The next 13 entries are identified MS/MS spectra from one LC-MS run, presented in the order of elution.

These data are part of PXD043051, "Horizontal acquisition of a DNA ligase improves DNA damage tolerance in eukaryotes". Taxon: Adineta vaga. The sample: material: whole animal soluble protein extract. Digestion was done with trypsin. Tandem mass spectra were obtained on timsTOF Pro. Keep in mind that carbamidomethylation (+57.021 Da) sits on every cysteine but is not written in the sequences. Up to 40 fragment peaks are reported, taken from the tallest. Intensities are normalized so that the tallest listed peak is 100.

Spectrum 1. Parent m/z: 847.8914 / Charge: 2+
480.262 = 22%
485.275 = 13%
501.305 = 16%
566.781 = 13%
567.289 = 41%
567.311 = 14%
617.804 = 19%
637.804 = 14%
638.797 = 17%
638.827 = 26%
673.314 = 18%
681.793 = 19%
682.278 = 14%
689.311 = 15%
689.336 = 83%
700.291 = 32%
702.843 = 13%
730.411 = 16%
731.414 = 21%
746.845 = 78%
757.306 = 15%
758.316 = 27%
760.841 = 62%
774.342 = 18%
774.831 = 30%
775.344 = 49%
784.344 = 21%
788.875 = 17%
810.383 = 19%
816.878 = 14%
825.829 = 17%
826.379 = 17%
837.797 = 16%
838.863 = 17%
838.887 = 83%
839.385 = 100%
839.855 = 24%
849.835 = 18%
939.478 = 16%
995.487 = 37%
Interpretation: TTDGSTHGKNESFWK
Conf.: very strong, 99%
Matched intensity: 52%
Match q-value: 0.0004
Assignments:
mz,ion
480.26,y3
567.29,y4
810.38,y6
995.49,y8
566.78,y9 2+
689.34,y12 2+
746.85,y13 2+
700.29,b7
757.31,b8
681.79,b13 2+
774.83,b14 2+
682.28,b7-H2O
838.89,p-H2O 2+
839.39,p-NH3 2+

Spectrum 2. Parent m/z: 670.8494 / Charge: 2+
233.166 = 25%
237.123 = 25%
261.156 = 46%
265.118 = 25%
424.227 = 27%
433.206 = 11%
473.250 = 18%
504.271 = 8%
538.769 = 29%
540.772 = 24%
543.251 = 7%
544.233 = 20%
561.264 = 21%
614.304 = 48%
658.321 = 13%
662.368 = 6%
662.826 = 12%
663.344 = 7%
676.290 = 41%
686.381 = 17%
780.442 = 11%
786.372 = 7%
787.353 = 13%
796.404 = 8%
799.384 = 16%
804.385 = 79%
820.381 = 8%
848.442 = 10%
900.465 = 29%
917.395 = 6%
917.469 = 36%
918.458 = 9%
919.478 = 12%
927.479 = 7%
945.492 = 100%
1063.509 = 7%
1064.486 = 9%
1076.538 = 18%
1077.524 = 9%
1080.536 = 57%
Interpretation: IFYIKDQGDNK
Conf.: very strong, 99%
Matched intensity: 48%
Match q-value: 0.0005
Assignments:
mz,ion
433.21,y4
561.26,y5
676.29,y6
804.39,y7
917.47,y8
614.30,y10 2+
424.23,b3
1080.54,b9
540.77,b9 2+
543.25,y5-H2O
544.23,y5-NH3
786.37,y7-H2O
787.35,y7-NH3
1063.51,b9-NH3
233.17,a2

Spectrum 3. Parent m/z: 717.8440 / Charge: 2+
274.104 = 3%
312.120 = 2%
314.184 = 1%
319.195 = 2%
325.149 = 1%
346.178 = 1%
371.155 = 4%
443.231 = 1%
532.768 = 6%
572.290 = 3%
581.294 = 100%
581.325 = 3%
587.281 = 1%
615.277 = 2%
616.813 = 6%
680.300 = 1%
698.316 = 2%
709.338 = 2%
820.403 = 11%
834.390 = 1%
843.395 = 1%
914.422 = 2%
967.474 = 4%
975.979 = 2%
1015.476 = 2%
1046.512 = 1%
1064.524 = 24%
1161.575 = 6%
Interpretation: SDAPPFTPSSEATK
Conf.: strong, 90%
Matched intensity: 91%
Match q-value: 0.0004
Assignments:
mz,ion
319.20,y3
820.40,y8
967.47,y9
1064.52,y10
532.77,y10 2+
1161.58,y11
581.29,y11 2+
616.81,y12 2+
274.10,b3
371.16,b4
615.28,b6
1046.51,y10-H2O
572.29,y11-H2O 2+
698.32,b7-H2O
587.28,a6
346.18,int(PFT)
443.23,int(PPFT)

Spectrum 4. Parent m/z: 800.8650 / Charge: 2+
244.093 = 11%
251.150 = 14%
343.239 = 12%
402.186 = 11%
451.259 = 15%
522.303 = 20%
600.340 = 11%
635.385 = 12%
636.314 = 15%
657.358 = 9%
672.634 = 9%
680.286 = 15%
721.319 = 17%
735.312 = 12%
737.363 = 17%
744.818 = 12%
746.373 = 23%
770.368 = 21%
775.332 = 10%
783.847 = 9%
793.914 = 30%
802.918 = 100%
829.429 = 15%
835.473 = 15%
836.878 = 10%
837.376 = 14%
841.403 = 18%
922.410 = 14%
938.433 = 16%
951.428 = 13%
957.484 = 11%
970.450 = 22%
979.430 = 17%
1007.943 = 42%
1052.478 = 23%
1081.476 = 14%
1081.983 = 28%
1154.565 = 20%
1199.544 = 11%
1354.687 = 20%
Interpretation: IQCFNSNTGEFQR
Conf.: very strong, 99%
Matched intensity: 16%
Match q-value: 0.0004
Assignments:
mz,ion
636.31,y5
737.36,y6
938.43,y8
1052.48,y9
1199.54,y10
680.29,y11 2+
402.19,b3
735.31,y12-H2O 2+

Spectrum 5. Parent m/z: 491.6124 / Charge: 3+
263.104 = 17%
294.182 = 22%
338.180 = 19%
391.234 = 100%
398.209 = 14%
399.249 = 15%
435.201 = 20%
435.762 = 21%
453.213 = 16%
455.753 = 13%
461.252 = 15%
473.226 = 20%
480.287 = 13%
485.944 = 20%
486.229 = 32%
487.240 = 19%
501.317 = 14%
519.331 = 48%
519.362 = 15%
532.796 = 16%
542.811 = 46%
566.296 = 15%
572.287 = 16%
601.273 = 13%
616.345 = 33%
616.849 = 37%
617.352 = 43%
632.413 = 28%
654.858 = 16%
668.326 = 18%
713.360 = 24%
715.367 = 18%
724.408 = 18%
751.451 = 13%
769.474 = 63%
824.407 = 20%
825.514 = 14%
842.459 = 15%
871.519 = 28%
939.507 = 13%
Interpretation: QIFDVTHIKPFK
Conf.: very strong, 99%
Matched intensity: 60%
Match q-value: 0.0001
Assignments:
mz,ion
294.18,y2
391.23,y3
519.33,y4
632.41,y5
769.47,y6
435.76,y7 2+
542.81,y9 2+
616.35,y10 2+
501.32,y4-H2O
486.23,b4-H2O
532.80,b9-H2O 2+
654.86,b11-H2O 2+
485.94,p-NH3 3+
263.10,int(FD)
338.18,int(VTH)
616.85,y10 2+ isotope
617.35,y10 2+ 2nd isotope

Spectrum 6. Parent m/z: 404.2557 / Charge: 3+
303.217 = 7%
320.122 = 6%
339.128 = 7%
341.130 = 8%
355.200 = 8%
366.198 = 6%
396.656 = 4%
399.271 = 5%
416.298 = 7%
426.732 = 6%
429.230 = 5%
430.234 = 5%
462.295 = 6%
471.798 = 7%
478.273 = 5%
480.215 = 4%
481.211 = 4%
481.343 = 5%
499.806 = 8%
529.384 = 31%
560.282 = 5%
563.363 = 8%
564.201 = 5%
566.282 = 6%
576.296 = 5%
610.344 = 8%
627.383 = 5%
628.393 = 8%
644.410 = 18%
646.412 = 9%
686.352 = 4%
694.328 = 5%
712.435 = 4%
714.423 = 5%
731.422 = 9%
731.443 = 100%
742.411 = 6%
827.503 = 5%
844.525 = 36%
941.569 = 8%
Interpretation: VLGPISDILKR
Conf.: very strong, 99%
Matched intensity: 62%
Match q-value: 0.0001
Assignments:
mz,ion
303.22,y2
416.30,y3
529.38,y4
644.41,y5
731.44,y6
844.53,y7
941.57,y8
499.81,y9 2+
399.27,y3-NH3
627.38,y5-NH3
714.42,y6-NH3
827.50,y7-NH3
462.30,y8-H2O 2+
355.20,int(GPIS)

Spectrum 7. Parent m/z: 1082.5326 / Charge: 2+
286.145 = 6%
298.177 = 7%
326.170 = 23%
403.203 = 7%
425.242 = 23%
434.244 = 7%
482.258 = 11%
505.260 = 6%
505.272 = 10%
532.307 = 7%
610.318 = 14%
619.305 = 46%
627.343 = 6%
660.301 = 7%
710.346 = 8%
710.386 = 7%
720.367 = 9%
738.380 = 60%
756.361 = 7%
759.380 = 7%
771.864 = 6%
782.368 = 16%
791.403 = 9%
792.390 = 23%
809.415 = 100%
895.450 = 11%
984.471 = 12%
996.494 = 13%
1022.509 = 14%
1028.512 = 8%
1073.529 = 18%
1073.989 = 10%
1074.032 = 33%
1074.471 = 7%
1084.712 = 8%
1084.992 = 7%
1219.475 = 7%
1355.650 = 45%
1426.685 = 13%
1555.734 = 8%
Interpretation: PVEVGQQAPDFTLYNTEQK
Conf.: very strong, 99%
Matched intensity: 77%
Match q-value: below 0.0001
Assignments:
mz,ion
505.26,y4
619.31,y5
782.37,y6
895.45,y7
996.49,y8
1355.65,y11
1426.69,y12
984.47,y17 2+
326.17,b3
425.24,b4
482.26,b5
610.32,b6
738.38,b7
809.42,b8
720.37,b7-H2O
791.40,b8-H2O
792.39,b8-NH3
298.18,a3
710.39,a7
1073.53,p-H2O 2+
1074.03,p-H2O 2+ isotope

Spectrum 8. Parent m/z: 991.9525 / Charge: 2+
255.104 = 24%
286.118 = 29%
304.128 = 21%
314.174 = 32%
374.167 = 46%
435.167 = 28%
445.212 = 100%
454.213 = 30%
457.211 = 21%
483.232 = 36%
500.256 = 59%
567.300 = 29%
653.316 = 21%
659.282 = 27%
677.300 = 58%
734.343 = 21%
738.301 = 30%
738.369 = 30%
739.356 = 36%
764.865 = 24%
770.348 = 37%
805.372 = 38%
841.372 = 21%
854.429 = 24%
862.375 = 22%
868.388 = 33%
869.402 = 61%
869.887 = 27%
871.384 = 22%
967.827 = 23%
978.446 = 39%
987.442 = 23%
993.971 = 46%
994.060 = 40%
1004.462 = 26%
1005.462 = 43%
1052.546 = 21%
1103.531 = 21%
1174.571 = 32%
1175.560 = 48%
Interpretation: MLEAMTMAVHEGDIFCK
Conf.: very strong, 99%
Matched intensity: 42%
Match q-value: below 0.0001
Assignments:
mz,ion
454.21,y3
567.30,y4
739.36,y6
868.39,y7
1005.46,y8
1175.56,y10
805.37,y14 2+
869.89,y15 2+
445.21,b4
677.30,b6
978.45,b9
987.44,y8-H2O
659.28,b6-H2O
314.17,int(LEA)

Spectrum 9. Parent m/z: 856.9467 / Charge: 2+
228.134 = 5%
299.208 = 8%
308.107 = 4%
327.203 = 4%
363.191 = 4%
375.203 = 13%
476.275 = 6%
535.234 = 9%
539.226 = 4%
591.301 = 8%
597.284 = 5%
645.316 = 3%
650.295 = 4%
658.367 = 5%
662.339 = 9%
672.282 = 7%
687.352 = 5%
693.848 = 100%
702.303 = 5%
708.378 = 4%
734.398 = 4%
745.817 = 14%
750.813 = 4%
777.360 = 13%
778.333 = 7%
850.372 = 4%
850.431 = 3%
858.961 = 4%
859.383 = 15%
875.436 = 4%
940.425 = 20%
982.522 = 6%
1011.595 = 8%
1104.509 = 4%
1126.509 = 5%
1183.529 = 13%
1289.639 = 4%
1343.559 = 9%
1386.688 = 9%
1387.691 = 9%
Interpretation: GLGVPPGLCLVCVSER
Conf.: strong, 90%
Matched intensity: 40%
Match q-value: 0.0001
Assignments:
mz,ion
650.30,y5
1289.64,y11
645.32,y11 2+
1386.69,y12
693.85,y12 2+
228.13,b3
327.20,b4
299.21,a4
1387.69,y12 isotope

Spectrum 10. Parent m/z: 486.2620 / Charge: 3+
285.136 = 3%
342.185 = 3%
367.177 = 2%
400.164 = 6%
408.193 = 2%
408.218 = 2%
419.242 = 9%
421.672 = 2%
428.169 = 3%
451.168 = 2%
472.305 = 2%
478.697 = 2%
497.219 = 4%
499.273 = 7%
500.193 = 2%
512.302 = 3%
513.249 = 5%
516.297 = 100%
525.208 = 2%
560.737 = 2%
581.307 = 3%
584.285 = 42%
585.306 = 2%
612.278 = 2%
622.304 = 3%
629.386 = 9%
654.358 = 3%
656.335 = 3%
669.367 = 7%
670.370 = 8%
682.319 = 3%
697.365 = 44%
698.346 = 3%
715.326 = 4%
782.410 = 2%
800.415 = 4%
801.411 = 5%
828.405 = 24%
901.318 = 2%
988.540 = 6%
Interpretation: AIFHDIMIPMIR
Conf.: strong, 90%
Matched intensity: 78%
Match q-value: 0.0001
Assignments:
mz,ion
419.24,y3
516.30,y4
629.39,y5
988.54,y8
584.29,b5
697.37,b6
828.41,b7
585.31,b10 2+
499.27,y4-NH3
800.42,a7
285.14,int(FH)
342.19,int(MIP)
400.16,int(FHD)
497.22,int(HDIM)
513.25,int(IFHD)

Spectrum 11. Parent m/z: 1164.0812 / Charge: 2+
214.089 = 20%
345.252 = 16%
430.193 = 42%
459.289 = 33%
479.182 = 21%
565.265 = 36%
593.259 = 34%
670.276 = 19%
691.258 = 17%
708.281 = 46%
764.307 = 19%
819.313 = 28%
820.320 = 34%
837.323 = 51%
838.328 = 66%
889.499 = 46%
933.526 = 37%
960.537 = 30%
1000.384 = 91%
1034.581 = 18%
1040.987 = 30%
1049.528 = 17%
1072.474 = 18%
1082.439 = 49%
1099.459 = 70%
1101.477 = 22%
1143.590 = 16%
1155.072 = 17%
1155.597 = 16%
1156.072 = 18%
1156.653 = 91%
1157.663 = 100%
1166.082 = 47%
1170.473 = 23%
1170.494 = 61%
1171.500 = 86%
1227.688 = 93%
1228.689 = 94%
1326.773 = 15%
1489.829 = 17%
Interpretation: TQEAYNEYVAPTASETLNVVK
Conf.: strong, 90%
Matched intensity: 19%
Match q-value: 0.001
Assignments:
mz,ion
345.25,y3
459.29,y4
889.50,y8
960.54,y9
1049.53,y19 2+
430.19,b4
593.26,b5
819.31,b7-NH3
565.27,a5
1155.07,p-H2O 2+

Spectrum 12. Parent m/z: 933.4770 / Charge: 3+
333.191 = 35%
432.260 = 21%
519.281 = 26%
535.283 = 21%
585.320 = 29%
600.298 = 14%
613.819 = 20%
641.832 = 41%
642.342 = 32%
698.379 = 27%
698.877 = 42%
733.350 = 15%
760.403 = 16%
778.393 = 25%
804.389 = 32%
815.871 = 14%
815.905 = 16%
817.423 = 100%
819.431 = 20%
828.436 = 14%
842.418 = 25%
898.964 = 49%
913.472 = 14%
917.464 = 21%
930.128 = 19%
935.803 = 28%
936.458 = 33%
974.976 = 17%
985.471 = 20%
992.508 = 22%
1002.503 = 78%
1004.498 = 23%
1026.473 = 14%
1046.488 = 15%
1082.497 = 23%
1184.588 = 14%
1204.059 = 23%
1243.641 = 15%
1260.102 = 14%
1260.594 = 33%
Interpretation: AVGELKQDDLVNICELGQGNGGVVWK
Conf.: strong, 90%
Matched intensity: 26%
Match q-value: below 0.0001
Assignments:
mz,ion
333.19,y2
432.26,y3
1243.64,y12
815.91,y15 2+
535.28,b10 2+
641.83,b12 2+
698.38,b13 2+
778.39,b14 2+
613.82,y12-NH3 2+
913.47,y17-NH3 2+
698.88,b13 2+ isotope

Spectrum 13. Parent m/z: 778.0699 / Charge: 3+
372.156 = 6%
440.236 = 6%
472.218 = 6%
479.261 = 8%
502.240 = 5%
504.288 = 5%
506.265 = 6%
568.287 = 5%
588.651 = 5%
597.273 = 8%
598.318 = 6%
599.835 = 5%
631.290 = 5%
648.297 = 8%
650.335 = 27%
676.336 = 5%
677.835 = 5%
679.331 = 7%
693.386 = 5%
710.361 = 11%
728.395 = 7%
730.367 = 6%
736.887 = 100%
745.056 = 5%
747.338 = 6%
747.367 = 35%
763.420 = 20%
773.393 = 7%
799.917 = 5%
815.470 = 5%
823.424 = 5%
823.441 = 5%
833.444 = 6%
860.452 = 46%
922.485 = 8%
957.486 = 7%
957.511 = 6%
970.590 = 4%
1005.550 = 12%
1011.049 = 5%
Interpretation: YVIDQGAIPPLCELLSVTDTK
Conf.: strong, 90%
Matched intensity: 58%
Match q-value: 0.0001
Assignments:
mz,ion
650.34,y6
763.42,y7
1005.55,y9
736.89,y13 2+
676.34,b6
747.37,b7
860.45,b8
957.51,b9
597.27,int(PPLCE)